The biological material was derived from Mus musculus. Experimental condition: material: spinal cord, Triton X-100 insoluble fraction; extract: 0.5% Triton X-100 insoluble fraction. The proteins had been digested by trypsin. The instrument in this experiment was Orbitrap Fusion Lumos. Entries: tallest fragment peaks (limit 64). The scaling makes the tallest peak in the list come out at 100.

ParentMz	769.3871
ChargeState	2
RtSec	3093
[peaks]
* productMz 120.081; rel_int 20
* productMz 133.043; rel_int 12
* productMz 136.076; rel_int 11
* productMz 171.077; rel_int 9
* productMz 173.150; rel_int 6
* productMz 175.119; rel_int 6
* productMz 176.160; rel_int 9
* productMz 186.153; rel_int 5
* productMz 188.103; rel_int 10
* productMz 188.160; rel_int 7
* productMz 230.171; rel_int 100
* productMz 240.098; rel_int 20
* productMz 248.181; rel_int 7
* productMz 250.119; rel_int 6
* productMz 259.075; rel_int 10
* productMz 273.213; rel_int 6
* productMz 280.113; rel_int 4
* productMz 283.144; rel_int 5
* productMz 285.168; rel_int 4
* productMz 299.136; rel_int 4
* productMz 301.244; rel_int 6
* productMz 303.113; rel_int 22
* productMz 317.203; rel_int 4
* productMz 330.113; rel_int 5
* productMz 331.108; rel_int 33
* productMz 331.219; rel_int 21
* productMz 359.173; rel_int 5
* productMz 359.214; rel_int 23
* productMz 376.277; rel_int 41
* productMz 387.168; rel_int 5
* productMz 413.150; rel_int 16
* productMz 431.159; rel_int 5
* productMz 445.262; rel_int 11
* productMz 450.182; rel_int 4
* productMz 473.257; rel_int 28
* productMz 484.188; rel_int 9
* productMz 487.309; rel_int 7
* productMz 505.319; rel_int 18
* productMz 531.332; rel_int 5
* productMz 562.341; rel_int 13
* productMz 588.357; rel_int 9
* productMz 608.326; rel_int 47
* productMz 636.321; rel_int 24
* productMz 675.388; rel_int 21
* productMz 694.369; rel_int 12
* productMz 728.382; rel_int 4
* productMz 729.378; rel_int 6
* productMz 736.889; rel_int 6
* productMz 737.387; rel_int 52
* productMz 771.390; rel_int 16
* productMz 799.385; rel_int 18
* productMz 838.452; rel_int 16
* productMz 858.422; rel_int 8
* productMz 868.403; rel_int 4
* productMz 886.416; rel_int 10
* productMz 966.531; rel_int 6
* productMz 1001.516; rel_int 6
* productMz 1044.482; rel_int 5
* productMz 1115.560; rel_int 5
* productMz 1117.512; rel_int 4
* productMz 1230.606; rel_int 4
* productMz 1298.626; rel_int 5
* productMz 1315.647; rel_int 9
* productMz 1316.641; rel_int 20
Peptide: (+229.16)-ENYYSM(+15.99)EK(+229.16) [0.99]
Precursor mass error: +3.9 ppm
Explained intensity: 58%
Bond coverage: 7 of 7
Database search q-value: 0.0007
Species: Mus musculus
Interpreted peaks: whole tag at 230.171; prec-CH4SO^2 at 737.387; a_3 at 608.326; y_1 at 376.277; b_2 at 473.257; b_3 at 636.321; b_1 at 359.214; y_4-CH4SO at 675.388; a_1 at 331.219; b_4 at 799.385; y_2 at 505.319; y_5-CH4SO at 838.452; a_4 at 771.390; imm Y at 136.076; a_2 at 445.262; b_5 at 886.416; y_3-CH4SO at 588.357; a_5 at 858.422; y_2-H2O at 487.309; y_6-CH4SO at 1001.516; y_7-CH4SO at 1115.560; b_5-H2O at 868.403